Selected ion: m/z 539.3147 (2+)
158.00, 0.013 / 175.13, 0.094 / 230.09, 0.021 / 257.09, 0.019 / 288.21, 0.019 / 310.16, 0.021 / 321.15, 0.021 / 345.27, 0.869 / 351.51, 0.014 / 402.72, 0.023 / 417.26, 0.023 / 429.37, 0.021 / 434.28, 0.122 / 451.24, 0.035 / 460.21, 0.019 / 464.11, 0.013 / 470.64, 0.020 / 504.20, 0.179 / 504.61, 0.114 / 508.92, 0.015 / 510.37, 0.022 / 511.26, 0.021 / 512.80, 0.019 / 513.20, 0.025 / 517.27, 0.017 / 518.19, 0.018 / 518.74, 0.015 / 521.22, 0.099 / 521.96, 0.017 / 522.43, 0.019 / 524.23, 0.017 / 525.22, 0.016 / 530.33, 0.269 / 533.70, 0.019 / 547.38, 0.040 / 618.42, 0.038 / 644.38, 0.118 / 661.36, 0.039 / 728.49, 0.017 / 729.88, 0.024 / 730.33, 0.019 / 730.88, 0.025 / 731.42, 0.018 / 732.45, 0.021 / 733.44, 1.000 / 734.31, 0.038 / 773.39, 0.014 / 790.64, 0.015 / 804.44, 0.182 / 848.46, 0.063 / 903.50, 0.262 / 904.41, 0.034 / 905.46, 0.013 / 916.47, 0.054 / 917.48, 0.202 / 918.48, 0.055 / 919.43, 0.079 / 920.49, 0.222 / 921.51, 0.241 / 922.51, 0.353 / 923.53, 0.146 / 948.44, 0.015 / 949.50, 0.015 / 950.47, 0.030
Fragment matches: [(175.13, "y1 +R"), (345.27, "y3 +AV"), (644.38, "y6 +LAD"), (434.28, "b1 +[TMTpro]-E"), (547.38, "b2 +L"), (618.42, "b3 +A"), (733.44, "b4 +D"), (804.44, "b5 +A"), (903.50, "b6 +V"), (513.20, "y5-18"), (530.33, "precursor-18(2+)"), (734.31, "b4+i"), (904.41, "b6+i")]
Top candidate: [TMTpro]-ELADAVR 75% or [TMTpro]-EIADAVR 20%
Leucine and isoleucine cannot be told apart here.
Observed mass: 1076.615 Da

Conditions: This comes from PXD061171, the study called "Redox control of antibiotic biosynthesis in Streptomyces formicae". The biological material was derived from Streptomyces formicae. Sample details: material: whole-cell biomass; medium: SFM agar; time: 5 days growth. The digesting enzyme was trypsin. MS instrument: Orbitrap Eclipse | fragmentation: CID. The fragment scans are low resolution (about ±0.5 m/z).